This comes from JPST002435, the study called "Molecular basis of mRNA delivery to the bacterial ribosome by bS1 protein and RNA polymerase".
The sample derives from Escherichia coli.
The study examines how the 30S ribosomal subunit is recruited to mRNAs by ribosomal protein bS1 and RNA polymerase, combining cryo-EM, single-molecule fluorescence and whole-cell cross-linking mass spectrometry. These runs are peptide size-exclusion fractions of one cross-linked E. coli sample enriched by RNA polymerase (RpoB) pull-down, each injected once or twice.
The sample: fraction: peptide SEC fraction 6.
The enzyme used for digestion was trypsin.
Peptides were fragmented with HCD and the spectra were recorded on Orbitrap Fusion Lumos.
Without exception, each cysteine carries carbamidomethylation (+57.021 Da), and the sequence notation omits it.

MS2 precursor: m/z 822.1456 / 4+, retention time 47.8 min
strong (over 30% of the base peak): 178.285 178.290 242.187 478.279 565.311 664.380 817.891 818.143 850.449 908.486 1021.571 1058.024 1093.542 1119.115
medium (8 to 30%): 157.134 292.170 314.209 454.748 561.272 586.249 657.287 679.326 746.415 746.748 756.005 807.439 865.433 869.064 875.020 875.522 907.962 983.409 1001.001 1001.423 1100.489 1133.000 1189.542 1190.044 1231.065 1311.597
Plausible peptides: {"GDGEQVAGGETVANWDPHTM[+15.9949]PVITE[+14.0157]VSGFVR": "35%"}
Annotation: int VIT (314.209), y_8++ (454.748), y_4 (478.279), y_5 (565.311), b_6 (586.249), b_7 (657.287), y_6 (664.380), int PHTM[+15.9949]PV (679.326), y_7 (807.439), precursor-NH3++++ (817.891), precursor-NH3++++ isotope (818.143), y_15++ (850.449), y_16++ (907.962), y_8 (908.486), b_11-H2O (983.409), y_17++ (1001.001), b_11 (1001.423), y_9 (1021.571), y_18++ (1058.024), y_19++ (1093.542), b_12 (1100.489), b_22++ (1133.000), b_23++ (1189.542), b_23++ isotope (1190.044), b_24-H2O++ (1231.065), b_25++ (1311.597)